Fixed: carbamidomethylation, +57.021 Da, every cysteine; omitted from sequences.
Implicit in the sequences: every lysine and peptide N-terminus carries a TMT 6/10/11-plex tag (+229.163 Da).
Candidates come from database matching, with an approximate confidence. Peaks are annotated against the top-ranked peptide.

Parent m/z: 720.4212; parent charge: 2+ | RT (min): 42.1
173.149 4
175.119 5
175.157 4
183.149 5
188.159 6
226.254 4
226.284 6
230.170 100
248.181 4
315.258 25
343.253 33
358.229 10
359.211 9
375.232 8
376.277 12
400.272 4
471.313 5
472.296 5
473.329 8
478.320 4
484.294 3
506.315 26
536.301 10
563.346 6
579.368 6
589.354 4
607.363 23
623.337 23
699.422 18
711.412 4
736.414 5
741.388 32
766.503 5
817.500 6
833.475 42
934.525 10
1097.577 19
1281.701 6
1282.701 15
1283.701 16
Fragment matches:
y1 376.28
y2 536.30
y3 623.34
y4 736.41
y5 833.48
y6 934.53
y7 1097.58
b1 343.25
b2 506.32
b3 607.36
b5 817.50
b3-H2O 589.35
a1 315.26
a2 478.32
a3 579.37
prec-H2O(2+) 711.41
intact tag 230.17
Sequence: IYTPISCK (99%)
Formula: C60[13C]8H112N12[15N]2O17S
Error: +1.3 ppm
Cleavages seen: 7 of 7
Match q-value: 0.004
From protein: Ubiquitin carboxyl-terminal hydrolase 7 (USP7, Q93009)
Location: 705-712
Taxon: Homo sapiens
Precursor neutral mass: 1438.828 Da
Termini: one end was not made by the enzyme
Order taken from the database: none

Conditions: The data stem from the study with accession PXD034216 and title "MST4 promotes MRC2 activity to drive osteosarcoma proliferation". Sample species: Homo sapiens. The sample: strain: SaOS-2; material: osteosarcoma cells; tmt mix: MST4 overexpression and empty vector control, three replicates each. Enzyme: trypsin. The fragmentation method was HCD, and the measurements were made on Orbitrap Fusion.